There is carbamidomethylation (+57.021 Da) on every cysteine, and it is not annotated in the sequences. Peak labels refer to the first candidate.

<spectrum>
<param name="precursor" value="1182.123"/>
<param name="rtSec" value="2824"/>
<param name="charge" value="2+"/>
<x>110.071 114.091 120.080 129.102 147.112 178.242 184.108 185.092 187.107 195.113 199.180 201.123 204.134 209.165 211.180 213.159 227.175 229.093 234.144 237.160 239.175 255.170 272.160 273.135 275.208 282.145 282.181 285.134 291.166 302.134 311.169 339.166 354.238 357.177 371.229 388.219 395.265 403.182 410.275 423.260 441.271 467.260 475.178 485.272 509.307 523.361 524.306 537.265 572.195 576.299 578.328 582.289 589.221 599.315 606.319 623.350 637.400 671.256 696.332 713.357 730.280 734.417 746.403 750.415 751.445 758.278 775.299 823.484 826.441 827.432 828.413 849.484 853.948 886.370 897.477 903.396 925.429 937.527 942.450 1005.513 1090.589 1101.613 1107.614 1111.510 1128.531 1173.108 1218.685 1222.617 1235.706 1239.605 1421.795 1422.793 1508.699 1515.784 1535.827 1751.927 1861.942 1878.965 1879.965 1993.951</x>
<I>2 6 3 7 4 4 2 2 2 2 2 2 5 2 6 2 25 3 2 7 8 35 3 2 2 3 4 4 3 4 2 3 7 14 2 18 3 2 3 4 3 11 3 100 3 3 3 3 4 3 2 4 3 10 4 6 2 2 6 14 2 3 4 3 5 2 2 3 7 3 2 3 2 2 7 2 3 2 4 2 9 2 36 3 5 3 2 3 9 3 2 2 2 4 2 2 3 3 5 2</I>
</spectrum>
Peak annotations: y5 at 485.272 | y11 at 1107.614 | b2 at 255.170 | a2 at 227.175 | y4 at 388.219 | y7 at 713.357 | y5-H2O at 467.260 | y6 at 599.315 | y12 at 1235.706 | y11-NH3 at 1090.589 | b3 at 354.238 | y1-H2O at 129.102 | y8 at 826.441 | y9 at 897.477 | b2-H2O at 237.160 | int. PLAINN at 623.350 | a1 at 114.091 | y7-NH3 at 696.332 | b10 at 1128.531 | y2 at 204.134 | b17 isotope at 1879.965 | y6-NH3 at 582.289 | b9 at 942.450 | b4-H2O at 423.260 | y1 at 147.112 | int. PLA at 282.181 | b10-NH3 at 1111.510 | int. PPSG at 339.166 | int. PLAI at 395.265 | b9-NH3 at 925.429 | int. PPS at 282.145 | b11-NH3 at 1239.605 | y3 at 291.166 | b17 at 1878.965 | int. PLAIN at 509.307 | b5-H2O at 524.306 | b17-NH3 at 1861.942 | int. NN at 229.093 | int. KPLA at 410.275 | b4 at 441.271 | prec-H2O^2 at 1173.108 | int. LV at 213.159 | y13 isotope at 1422.793 | y19^2 at 1005.513 | y12-NH3 at 1218.685 | y16^2 at 853.948 | y14 at 1535.827 | y13 at 1421.795 | y2-NH3 at 187.107 | int. VSTD at 403.182 | int. PS at 185.092 | int. PP at 195.113 | b8 at 828.413
What it could be:
- (ac)-VLVSTDGNNWKPLAINNPPSGK	high, 85%
Chemical formula: C105H167N29O33 | Theoretical neutral mass: 2362.2281 Da | Matched intensity: 74% | Bond coverage: 17 of 21 | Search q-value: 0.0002 | Observed mass: 2362.231 Da | Residues whose order the peaks leave open: V1-L2, T5-D6, G7-N8, P12-L13

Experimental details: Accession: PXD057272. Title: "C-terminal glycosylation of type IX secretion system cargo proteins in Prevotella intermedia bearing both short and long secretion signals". Species of origin: Prevotella intermedia ATCC 25611 = DSM 20706. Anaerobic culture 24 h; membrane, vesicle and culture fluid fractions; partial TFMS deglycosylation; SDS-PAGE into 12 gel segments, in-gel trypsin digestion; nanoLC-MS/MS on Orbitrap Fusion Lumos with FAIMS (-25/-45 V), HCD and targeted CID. The peptides come from proteins digested with trypsin. The mass spectrometer was Orbitrap Fusion Lumos.